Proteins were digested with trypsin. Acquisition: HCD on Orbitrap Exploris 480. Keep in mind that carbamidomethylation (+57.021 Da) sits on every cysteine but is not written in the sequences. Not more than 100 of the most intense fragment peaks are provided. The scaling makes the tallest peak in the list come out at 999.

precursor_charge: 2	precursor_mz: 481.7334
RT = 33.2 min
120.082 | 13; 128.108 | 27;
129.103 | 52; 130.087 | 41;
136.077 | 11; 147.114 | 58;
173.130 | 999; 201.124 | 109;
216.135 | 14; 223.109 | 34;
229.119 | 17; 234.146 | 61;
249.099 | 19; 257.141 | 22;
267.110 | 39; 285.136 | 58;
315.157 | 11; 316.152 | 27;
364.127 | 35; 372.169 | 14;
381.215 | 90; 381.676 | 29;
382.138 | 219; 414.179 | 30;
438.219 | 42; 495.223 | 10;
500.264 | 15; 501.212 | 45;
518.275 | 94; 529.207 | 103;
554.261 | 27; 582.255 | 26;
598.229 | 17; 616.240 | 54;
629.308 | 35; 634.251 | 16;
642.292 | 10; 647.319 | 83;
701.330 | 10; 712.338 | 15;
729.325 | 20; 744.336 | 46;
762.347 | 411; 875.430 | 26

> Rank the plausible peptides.
SLDEHFSK
P(correct): 99%
Other contenders: none

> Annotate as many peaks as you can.
a2: 173.130
y6: 762.347
internal-DEH: 382.138
b2: 201.124
internal-DEHF: 529.207
y4: 518.275
y3: 381.215
y5: 647.319
y2: 234.146
internal-HF: 285.136
y1: 147.114
y1-H2O: 129.103
y6-H2O: 744.336
internal-EHFS: 501.212
y7++: 438.219
y1-NH3: 130.087
internal-EH: 267.110
y5-H2O: 629.308
internal-DEH-H2O: 364.127
internal-EHF: 414.179
y6++: 381.676
b3: 316.152
a5: 554.261
b5: 582.255
y7: 875.430
internal-HF-CO: 257.141
b6: 729.325
internal-EH-H2O: 249.099
internal-LD: 229.119
y4-H2O: 500.264
y2-H2O: 216.135
internal-HFS: 372.169
Imm-F: 120.082
y5-H2O++: 315.157
a6: 701.330
internal-LDEH: 495.223

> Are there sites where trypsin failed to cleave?
Missed sites: 0.

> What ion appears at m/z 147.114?
The peak at m/z 147.114 belongs to y1, i.e. the last residue (K), charge 1+.

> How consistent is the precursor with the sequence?
Compared with the calculated m/z (481.7325), the error amounts to +1.8 ppm.

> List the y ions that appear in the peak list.
y1, y2, y3, y4, y5, y6 and y7.